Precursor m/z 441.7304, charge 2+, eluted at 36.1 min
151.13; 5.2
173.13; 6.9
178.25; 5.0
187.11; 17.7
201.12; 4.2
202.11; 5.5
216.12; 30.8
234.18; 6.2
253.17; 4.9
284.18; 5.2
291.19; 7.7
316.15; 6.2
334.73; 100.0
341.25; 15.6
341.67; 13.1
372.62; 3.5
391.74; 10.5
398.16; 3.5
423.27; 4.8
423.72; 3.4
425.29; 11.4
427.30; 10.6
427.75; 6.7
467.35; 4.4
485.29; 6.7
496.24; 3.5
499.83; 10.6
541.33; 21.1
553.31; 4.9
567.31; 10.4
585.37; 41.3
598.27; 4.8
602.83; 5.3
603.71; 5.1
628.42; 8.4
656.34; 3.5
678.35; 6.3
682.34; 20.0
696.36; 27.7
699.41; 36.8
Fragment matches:
187.11,y2
316.15,y3
682.34,y7
201.12,b2
567.31,b6
696.36,b7
173.13,a2
Sequence: SLPPTAEPA
Estimated confidence: 85%
Modifications: none
Chemical formula: C39H63N9O14
Theoretical neutral mass: 881.4494 Da
Share of listed intensity explained: 18%
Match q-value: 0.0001
Measured neutral mass: 881.446 Da

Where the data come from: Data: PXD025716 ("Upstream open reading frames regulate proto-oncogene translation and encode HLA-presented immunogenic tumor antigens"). The sample was sourced from Homo sapiens. Conditions of this sample: material: CD34-enriched hematopoietic progenitor cells from mobilized blood; clinical group: benign (no hematological malignancy); extract: HLA class I peptides (W6/32 immunoaffinity); method: nano-LC-MS/MS, Orbitrap Fusion Lumos, CID, positive. Was there a digestion step? No, the peptides were measured without protease treatment. Precursors were fragmented using CID.